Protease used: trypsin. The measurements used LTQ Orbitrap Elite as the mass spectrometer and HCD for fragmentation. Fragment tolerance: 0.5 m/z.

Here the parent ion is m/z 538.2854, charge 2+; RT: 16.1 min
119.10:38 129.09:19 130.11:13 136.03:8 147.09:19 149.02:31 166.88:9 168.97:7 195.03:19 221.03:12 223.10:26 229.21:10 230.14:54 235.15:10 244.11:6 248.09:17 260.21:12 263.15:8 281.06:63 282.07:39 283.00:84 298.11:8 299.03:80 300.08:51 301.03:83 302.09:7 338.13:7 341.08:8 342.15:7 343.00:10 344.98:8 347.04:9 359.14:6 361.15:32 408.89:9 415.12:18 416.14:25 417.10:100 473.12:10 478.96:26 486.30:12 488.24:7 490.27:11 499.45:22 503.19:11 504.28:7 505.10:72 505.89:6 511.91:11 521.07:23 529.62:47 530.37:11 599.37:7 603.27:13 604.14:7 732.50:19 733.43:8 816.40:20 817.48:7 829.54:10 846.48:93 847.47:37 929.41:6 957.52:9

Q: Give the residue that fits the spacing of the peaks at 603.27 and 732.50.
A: The two peaks differ by 129.23; this matches glutamate (E), residue mass 129.04.

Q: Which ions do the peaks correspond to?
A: y1 +K at 147.09, y2 +T at 248.09, y3 +I at 361.15, y4 +E at 490.27, y5 +L at 603.27, y6 +E at 732.50, y7 +N at 846.48, y8++ +Q at 488.24, b2 +TQ at 230.14, b4 +NE at 473.12, b8 at 929.41, y1-H2O at 129.09, y8-NH3 at 957.52, y8-H2O++ at 478.96, precursor-H2O++ at 529.62, y5 iso1 at 604.14, y6 iso1 at 733.43, y7 iso1 at 847.47

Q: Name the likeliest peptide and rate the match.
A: TQNELEITK (prob. 99%)

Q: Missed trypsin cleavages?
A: No, none.

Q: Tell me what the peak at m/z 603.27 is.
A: Assignment for m/z 603.27: y5, i.e. the last 5 residues (LEITK), charge 1+.